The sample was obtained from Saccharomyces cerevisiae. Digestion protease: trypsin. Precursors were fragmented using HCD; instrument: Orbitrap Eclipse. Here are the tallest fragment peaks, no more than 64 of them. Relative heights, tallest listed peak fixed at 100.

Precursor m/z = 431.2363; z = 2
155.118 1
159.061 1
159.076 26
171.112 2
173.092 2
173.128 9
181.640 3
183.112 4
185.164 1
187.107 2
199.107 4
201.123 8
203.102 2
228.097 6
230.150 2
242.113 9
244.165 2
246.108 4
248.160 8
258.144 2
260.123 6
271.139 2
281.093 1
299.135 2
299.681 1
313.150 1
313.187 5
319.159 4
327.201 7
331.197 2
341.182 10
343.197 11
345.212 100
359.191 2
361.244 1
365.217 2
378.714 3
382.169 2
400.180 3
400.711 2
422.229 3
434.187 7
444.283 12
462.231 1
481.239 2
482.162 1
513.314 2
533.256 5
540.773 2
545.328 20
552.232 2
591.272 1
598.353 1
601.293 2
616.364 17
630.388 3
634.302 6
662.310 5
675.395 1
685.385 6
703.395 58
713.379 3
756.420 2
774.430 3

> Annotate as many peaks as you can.
248.160: y2
345.212: y3
444.283: y4
545.328: y5
616.364: y6
703.395: y7
774.430: y8
159.076: b2
246.108: b3
230.150: y2-H2O
327.201: y3-H2O
598.353: y6-H2O
299.681: y6-H2O^2
685.385: y7-H2O
343.197: y7-H2O^2
756.420: y8-H2O
378.714: y8-H2O^2
228.097: b3-H2O
299.135: b4-H2O
400.180: b5-H2O
422.229: p-H2O^2
171.112: PT-CO internal
173.092: AT internal
173.128: TV-CO internal
183.112: TV-H2O internal
199.107: PT internal
201.123: TV internal
242.113: SAT-H2O internal
260.123: SAT internal
359.191: SATV internal

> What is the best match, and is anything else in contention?
SASATVPTK (99%)
Apparently also in the isolation window: EVTVDGDK, charge 2, m/z 431.71; its peaks: y3 319.159, y4 434.187, y5 533.256, y6 634.302